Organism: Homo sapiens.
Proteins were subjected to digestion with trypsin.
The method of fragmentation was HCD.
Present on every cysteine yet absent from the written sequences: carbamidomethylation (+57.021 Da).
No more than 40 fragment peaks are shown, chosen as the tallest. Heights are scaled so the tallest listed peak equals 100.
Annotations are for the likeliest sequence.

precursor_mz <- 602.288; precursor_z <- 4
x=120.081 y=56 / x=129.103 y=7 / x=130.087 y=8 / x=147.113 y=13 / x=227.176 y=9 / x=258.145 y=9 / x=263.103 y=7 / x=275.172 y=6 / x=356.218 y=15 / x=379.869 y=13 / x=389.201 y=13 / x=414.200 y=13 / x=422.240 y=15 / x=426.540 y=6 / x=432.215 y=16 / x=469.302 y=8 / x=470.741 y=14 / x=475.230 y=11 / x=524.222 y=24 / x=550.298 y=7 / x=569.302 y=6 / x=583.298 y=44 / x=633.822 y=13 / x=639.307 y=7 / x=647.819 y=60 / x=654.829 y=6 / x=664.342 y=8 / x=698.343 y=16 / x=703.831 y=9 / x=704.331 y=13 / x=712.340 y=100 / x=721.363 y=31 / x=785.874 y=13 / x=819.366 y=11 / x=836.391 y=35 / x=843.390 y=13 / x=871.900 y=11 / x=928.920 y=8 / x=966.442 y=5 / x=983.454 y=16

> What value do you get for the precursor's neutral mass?
It is 2405.123 Da, since (m/z − 1.00728) × 4 gives that value.

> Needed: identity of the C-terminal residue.
The residue is lysine (K).

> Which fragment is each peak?
y1 at 147.113; y2 at 275.172; y3 at 422.240; y4 at 550.298; y5 at 664.342; y6 at 721.363; y7 at 836.391; y8 at 983.454; b4 at 524.222; b6²⁺ at 414.200; b7²⁺ at 470.741; b9²⁺ at 583.298; b9³⁺ at 389.201; b10²⁺ at 647.819; b10³⁺ at 432.215; b11²⁺ at 712.340; b11³⁺ at 475.230; b12²⁺ at 785.874; b13²⁺ at 843.390; b14²⁺ at 871.900; b15²⁺ at 928.920; y1-H2O at 129.103; y1-NH3 at 130.087; y2-NH3 at 258.145; y6-NH3 at 704.331; y7-NH3 at 819.366; y8-NH3 at 966.442; b10-NH3²⁺ at 639.307; b11-NH3²⁺ at 703.831; int(DF) at 263.103; imm. F at 120.081

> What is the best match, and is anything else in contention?
DRHDFRIPQEEFDGNQFQK (confident)

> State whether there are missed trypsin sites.
Total missed: 2 (after R2 and R6).